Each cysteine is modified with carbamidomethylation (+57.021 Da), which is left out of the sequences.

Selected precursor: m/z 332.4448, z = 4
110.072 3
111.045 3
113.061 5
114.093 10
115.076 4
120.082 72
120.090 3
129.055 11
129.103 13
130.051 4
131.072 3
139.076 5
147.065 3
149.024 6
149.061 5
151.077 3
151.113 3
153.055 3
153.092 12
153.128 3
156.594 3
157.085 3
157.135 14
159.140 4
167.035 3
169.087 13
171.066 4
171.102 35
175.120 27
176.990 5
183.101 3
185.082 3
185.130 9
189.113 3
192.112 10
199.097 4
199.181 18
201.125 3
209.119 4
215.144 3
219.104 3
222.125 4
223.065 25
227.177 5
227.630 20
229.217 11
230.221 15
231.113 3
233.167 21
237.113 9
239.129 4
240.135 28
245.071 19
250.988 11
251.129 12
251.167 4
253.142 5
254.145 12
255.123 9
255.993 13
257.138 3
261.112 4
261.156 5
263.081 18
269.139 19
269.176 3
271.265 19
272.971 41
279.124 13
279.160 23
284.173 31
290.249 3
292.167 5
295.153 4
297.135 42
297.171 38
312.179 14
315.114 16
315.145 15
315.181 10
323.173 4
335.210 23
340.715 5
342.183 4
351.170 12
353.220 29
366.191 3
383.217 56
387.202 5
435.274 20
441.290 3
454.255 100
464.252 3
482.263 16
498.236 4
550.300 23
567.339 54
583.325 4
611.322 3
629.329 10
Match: EKLEFILAAHR
Confidence: 99%
Mods: none
Chemical formula: C61H99N17O16
Organism: Homo sapiens
Observed mass: 1325.750 Da
Identified fragments: imm(H) at 110.07; imm(F) at 120.08; y2 2+ at 156.59; y1 at 175.12; y3 2+ at 192.11; y4 2+ at 227.63; b2-H2O at 240.14; y5 2+ at 284.17; y2-NH3 at 295.15; y2 at 312.18; y6 2+ at 340.72; b3-H2O at 353.22; y3-NH3 at 366.19; y3 at 383.22; y4 at 454.26; b4-H2O at 482.26; y5 at 567.34; b5-H2O at 629.33

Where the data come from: Organism(s): Homo sapiens. Peptides were produced with trypsin as the protease. The fragments were produced by HCD.